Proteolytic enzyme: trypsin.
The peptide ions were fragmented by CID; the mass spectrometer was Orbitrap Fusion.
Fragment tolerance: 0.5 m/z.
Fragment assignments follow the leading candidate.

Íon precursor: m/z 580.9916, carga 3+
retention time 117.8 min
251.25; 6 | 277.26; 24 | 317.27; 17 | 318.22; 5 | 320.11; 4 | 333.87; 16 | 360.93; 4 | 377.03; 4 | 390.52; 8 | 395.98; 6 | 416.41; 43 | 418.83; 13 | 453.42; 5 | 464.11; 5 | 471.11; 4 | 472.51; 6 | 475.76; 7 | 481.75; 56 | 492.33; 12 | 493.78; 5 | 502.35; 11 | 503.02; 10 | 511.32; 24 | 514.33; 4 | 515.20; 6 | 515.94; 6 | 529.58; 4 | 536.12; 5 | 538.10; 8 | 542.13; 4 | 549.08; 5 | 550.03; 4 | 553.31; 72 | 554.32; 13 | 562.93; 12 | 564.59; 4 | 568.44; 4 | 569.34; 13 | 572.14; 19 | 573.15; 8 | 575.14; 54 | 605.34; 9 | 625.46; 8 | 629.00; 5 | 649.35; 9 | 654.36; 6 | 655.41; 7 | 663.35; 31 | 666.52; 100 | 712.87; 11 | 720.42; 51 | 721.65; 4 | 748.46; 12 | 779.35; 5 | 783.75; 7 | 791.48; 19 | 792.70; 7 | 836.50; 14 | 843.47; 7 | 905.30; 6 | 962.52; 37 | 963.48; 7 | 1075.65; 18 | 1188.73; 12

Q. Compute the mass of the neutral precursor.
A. 1739.953 Da, the result of (m/z minus 1.00728) times 3.

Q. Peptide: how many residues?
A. 14 residues long.

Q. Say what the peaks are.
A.
ion	m/z
y3 +AAR	317.27
y4 +V	416.41
y5 +H	553.31
y5^2	277.26
y6 +L	666.52
y6^2	333.87
y7^2 +I	390.52
y8 +G	836.50
y8^2	418.83
y9^2 +N	475.76
y10^2 +A	511.32
y12^2 +ID	625.46
b2 +[+229.1629]-FD	492.33
b3 +I	605.34
b4 +D	720.42
b5 +A	791.48
b7 +NG	962.52
b7^2	481.75
b8 +I	1075.65
b9 +L	1188.73
b10^2 +H	663.35
b11^2 +V	712.87
b12^2 +A	748.46
y6-NH3	649.35
p-H2O^3	575.14
y5 13C	554.32
b7 13C	963.48

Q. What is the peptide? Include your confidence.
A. [+229.1629]-FDIDANGILHVAAR
P(correct): 99%
Could also be: n/a

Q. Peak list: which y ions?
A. y3, y4, y5, y6, y7, y8, y9, y10 and y12.

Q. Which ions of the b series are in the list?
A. b2, b3, b4, b5, b7, b8, b9, b10, b11 and b12.

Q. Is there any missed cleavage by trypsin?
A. None.